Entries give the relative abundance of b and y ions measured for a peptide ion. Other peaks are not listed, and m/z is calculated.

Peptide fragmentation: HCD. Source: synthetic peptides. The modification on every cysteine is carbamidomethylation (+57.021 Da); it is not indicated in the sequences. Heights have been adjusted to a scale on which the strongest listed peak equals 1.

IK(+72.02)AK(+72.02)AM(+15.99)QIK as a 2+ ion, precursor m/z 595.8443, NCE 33
- 877.481 / 1.00 <y7>
- 314.207 / 0.54 <b2>
- 806.444 / 0.52 <y6>
- 606.328 / 0.37 <y5>
- 539.302 / 0.35 <y8 2+>
- 147.113 / 0.33 <y1>
- 385.245 / 0.24 <b3>
- 1077.597 / 0.21 <y8>
- 388.255 / 0.10 <y3>
- 931.492 / 0.10 <b7>
- 535.291 / 0.10 <y4>
- 403.726 / 0.09 <y6 2+>
- 260.197 / 0.08 <y2>

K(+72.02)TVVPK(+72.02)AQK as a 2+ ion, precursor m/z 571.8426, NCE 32
- 643.377 / 1.00 <y5>
- 841.514 / 0.37 <y7>
- 401.239 / 0.31 <b3>
- 742.446 / 0.30 <y6>
- 302.171 / 0.27 <b2>
- 942.562 / 0.18 <y8>
- 346.208 / 0.12 <y3>
- 500.308 / 0.10 <b4>
- 147.113 / 0.09 <y1>
- 322.192 / 0.06 <y5 2+>
- 275.171 / 0.06 <y2>
- 797.477 / 0.01 <b6>
- 299.184 / 0.01 <b5 2+>
- 996.572 / 0.01 <b8>
- 868.514 / 0.01 <b7>

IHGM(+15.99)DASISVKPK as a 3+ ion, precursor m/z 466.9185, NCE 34
- 147.113 / 1.00 <y1>
- 558.361 / 0.44 <y5>
- 244.166 / 0.39 <y2>
- 251.150 / 0.24 <b2>
- 570.234 / 0.20 <b5>
- 372.261 / 0.14 <y3>
- 671.445 / 0.13 <y6>
- 728.303 / 0.12 <b7>
- 641.271 / 0.12 <b6>
- 758.477 / 0.10 <y7>
- 455.207 / 0.10 <b4>
- 308.172 / 0.09 <b3>
- 228.107 / 0.05 <b4 2+>

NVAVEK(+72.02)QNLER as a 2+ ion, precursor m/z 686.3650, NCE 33
- 175.119 / 1.00 <y1>
- 1158.611 / 0.77 <y9>
- 214.119 / 0.57 <b2>
- 988.506 / 0.49 <y7>
- 285.156 / 0.44 <b3>
- 1087.574 / 0.41 <y8>
- 859.463 / 0.19 <y6>
- 531.289 / 0.15 <y4>
- 384.224 / 0.08 <b4>
- 304.162 / 0.07 <y2>
- 478.246 / 0.05 <b8 2+>
- 430.235 / 0.05 <y6 2+>
- 417.246 / 0.04 <y3>

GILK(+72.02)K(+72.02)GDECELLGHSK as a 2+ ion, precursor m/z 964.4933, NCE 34
- 428.225 / 1.00 <y4>
- 541.309 / 0.47 <y5>
- 484.313 / 0.42 <b4>
- 234.145 / 0.37 <y2>
- 654.393 / 0.35 <y6>
- 171.113 / 0.35 <b2>
- 284.197 / 0.31 <b3>
- 371.204 / 0.30 <y3>
- 147.113 / 0.21 <y1>
- 1244.558 / 0.21 <y11>
- 684.429 / 0.11 <b5>
- 783.436 / 0.07 <y7>

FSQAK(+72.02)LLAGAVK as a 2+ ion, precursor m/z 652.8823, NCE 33
- 942.598 / 1.00 <y9>
- 671.445 / 0.94 <y7>
- 871.561 / 0.71 <y8>
- 445.277 / 0.67 <y5>
- 558.361 / 0.66 <y6>
- 374.240 / 0.45 <y4>
- 147.113 / 0.42 <y1>
- 235.108 / 0.26 <b2>
- 434.203 / 0.23 <b4>
- 246.181 / 0.20 <y2>
- 363.166 / 0.18 <b3>
- 1070.657 / 0.16 <y10>
- 1157.689 / 0.14 <y11>
- 317.218 / 0.12 <y3>
- 747.404 / 0.08 <b6>
- 634.320 / 0.07 <b5>
- 436.284 / 0.05 <y8 2+>

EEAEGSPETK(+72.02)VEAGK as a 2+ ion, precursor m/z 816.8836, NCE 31
- 1030.542 / 1.00 <y9>
- 1174.595 / 0.40 <y11>
- 259.092 / 0.38 <b2>
- 404.214 / 0.28 <y4>
- 515.774 / 0.27 <y9 2+>
- 275.171 / 0.21 <y3>
- 503.282 / 0.20 <y5>
- 204.134 / 0.20 <y2>
- 330.130 / 0.16 <b3>
- 1117.573 / 0.15 <y10>
- 804.446 / 0.13 <y7>
- 1303.638 / 0.12 <y12>
- 703.398 / 0.08 <y6>
- 147.113 / 0.07 <y1>
- 933.489 / 0.07 <y8>
- 459.172 / 0.06 <b4>
- 1374.675 / 0.04 <y13>
- 603.226 / 0.02 <b6>
- 1130.485 / 0.02 <b10>
- 652.322 / 0.02 <y12 2+>
- 687.841 / 0.02 <y13 2+>
- 467.248 / 0.01 <y8 2+>
- 930.369 / 0.01 <b9>
- 715.320 / 0.01 <b13 2+>

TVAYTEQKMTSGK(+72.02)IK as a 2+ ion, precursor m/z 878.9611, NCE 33
- 836.455 / 1.00 <y7>
- 147.113 / 0.33 <y1>
- 1153.556 / 0.26 <b10>
- 260.197 / 0.25 <y2>
- 705.414 / 0.21 <y6>
- 460.313 / 0.11 <y3>
- 517.334 / 0.08 <y4>

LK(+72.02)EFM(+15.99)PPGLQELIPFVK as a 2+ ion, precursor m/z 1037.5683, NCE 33
- 1337.783 / 1.00 <y12>
- 490.302 / 0.87 <y4>
- 443.250 / 0.49 <b3>
- 314.207 / 0.48 <b2>
- 669.395 / 0.33 <y12 2+>
- 147.113 / 0.16 <y1>
- 246.181 / 0.15 <y2>
- 1240.730 / 0.14 <y11>
- 737.354 / 0.12 <b5>
- 590.318 / 0.11 <b4>
- 973.572 / 0.11 <y8>
- 393.250 / 0.10 <y3>

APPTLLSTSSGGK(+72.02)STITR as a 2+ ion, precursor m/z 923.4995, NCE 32
- 887.981 / 1.00 <y17 2+>
- 1253.633 / 0.69 <y12>
- 169.097 / 0.69 <b2>
- 175.119 / 0.68 <y1>
- 1677.902 / 0.54 <y16>
- 1065.553 / 0.49 <y10>
- 1366.717 / 0.42 <y13>
- 593.366 / 0.37 <b6>
- 891.489 / 0.34 <y8>
- 480.282 / 0.31 <b5>
- 1166.601 / 0.24 <y11>
- 367.198 / 0.23 <b4>
- 1479.801 / 0.22 <y14>
- 680.398 / 0.21 <b7>
- 978.521 / 0.20 <y9>
- 868.477 / 0.12 <b9>
- 266.150 / 0.09 <b3>
- 389.251 / 0.09 <y3>
- 489.764 / 0.07 <y9 2+>
- 1356.701 / 0.06 <b14>
- 533.280 / 0.04 <y10 2+>
- 490.298 / 0.04 <y4>
- 1580.849 / 0.03 <y15>
- 834.468 / 0.03 <y7>
- 577.330 / 0.03 <y5>
- 1269.668 / 0.02 <b13>
- 276.167 / 0.02 <y2>